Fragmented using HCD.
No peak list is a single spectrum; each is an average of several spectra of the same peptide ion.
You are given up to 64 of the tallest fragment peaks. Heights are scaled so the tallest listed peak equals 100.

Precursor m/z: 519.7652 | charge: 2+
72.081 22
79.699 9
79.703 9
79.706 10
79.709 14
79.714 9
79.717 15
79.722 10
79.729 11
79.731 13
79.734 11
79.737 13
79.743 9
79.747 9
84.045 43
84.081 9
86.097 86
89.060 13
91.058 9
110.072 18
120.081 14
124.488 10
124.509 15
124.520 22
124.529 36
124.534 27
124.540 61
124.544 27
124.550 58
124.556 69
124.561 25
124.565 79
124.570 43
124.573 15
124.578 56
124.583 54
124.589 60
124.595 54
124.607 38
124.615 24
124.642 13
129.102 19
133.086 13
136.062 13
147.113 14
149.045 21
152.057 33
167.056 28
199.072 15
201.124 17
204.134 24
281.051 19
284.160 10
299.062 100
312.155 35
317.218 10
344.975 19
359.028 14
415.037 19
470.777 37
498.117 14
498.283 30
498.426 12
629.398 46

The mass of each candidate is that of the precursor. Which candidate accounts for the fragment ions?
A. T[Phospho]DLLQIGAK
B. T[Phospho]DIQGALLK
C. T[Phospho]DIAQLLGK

Answer C: T[Phospho]DIAQLLGK.

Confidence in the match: high
Peak labels:
imm(Q-NH3) 84.045
imm(K-NH3) 84.081
imm(L/I) 86.097
y1-H2O 129.102
y1 147.113
b2-H3PO4 199.072
y2 204.134
b3-H3PO4 312.155
y3 317.218
precursor-H3PO4 2+ 470.777
y6 629.398